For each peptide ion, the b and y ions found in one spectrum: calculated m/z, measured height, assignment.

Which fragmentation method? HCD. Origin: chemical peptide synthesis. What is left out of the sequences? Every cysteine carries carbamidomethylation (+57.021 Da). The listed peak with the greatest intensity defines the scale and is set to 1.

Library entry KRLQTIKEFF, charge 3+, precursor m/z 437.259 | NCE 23
166.086/0.84 [y1]; 199.647/0.01 [b3 2+]; 263.677/0.02 [b4 2+]; 285.203/0.01 [b2]; 313.155/0.11 [y2]
314.200/0.03 [b5 2+]; 342.192/0.02 [y5 2+]; 370.742/0.03 [b6 2+]; 392.716/0.02 [y6 2+]; 398.287/0.01 [b3]
434.790/0.09 [b7 2+]; 442.197/0.01 [y3]; 499.311/0.25 [b8 2+]; 513.287/0.02 [y8 2+]; 526.346/0.02 [b4]
570.292/0.18 [y4]; 572.846/1.00 [b9 2+]; 591.338/0.13 [y9 2+]; 627.394/0.01 [b5]; 683.376/0.10 [y5]
740.478/0.04 [b6]; 784.424/0.09 [y6]; 868.573/0.01 [b7]

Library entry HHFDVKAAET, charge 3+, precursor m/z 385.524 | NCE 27
120.066/1.00 [y1]; 138.066/0.03 [b2 2+]; 269.114/0.30 [b4 2+]; 275.125/0.61 [b2]; 382.696/0.05 [b6 2+]
418.214/0.15 [b7 2+]; 422.194/0.06 [b3]; 453.733/0.26 [b8 2+]; 509.254/0.05 [y9 2+]; 518.254/0.09 [b9 2+]
519.277/0.10 [y5]; 537.220/0.46 [b4]; 636.289/0.52 [b5]; 733.373/0.03 [y7]; 764.384/0.06 [b6]

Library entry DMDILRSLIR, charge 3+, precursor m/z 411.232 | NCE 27
175.119/0.09 [y1]; 247.075/0.06 [b2]; 322.714/0.03 [y5 2+]; 379.256/0.08 [y6 2+]; 435.798/0.24 [y7 2+]
493.311/1.00 [y8 2+]; 558.832/0.09 [y9 2+]

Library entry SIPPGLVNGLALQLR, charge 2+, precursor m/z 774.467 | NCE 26
175.119/0.01 [y1]; 201.123/0.01 [b2]; 288.203/0.01 [y2]; 298.176/0.01 [b3]; 529.346/0.01 [y4]
565.334/0.01 [b6]; 600.383/0.01 [y5]; 625.883/0.02 [y12 2+]; 664.403/0.01 [b7]; 674.409/1.00 [y13 2+]
770.488/0.01 [y7]; 884.531/0.01 [y8]; 983.600/0.01 [y9]; 1153.705/0.01 [y11]; 1250.758/0.03 [y12]
1347.811/0.02 [y13]

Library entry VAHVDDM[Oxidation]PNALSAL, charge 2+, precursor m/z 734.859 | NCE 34
132.102/0.26 [y1]; 171.113/0.03 [b2]; 203.139/0.27 [y2]; 290.171/0.15 [y3]; 308.172/0.37 [b3]
392.668/0.07 [b7 2+]; 407.240/0.17 [b4]; 498.216/0.43 [b9 2+]; 522.267/0.11 [b5]; 533.735/0.95 [b10 2+]
633.793/0.03 [b12 2+]; 637.294/0.24 [b6]; 685.388/0.04 [y7]; 784.329/1.00 [b7]; 995.425/0.17 [b9]
1066.462/0.44 [b10]; 1179.546/0.10 [b11]; 1266.578/0.02 [b12]